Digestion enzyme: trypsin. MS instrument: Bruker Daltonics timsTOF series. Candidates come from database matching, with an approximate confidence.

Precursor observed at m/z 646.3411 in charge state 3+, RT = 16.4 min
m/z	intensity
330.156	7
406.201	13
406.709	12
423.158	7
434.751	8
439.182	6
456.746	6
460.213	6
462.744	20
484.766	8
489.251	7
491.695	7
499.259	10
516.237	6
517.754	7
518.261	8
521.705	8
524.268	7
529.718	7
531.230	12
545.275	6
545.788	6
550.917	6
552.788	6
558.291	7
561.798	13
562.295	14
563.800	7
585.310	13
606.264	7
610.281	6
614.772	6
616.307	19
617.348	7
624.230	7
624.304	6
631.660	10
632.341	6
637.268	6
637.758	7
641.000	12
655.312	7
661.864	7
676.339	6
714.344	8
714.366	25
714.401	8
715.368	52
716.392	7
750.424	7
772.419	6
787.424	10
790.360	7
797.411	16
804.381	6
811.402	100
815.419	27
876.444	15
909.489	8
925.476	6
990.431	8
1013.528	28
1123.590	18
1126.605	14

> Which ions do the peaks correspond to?
585.31	y5+
714.34	y6+
811.40	y7+
406.20	y7++
462.74	y8++
561.80	y10++
661.86	y12++
516.24	b4+
714.37	b6+
815.42	b7+
456.75	b8++
1013.53	b9+
1126.61	b10+
563.80	b10++
552.79	y10-H2O++
909.49	y16-H2O++
797.41	b7-H2O+
787.42	a7+
562.30	y10++ 13C

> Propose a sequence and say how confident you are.
TREEVVTPTLPEHTATR [confident]

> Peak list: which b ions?
b4, b6, b7, b8, b9 and b10.

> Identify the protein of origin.
Isoform 3 of NTF2-related export protein 2 (NXT2, Q9NPJ8-3), residues 37 to 53.

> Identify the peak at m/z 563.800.
The ion b10++ accounts for m/z 563.800: the first 10 residues (TREEVVTPTL), charge 2+.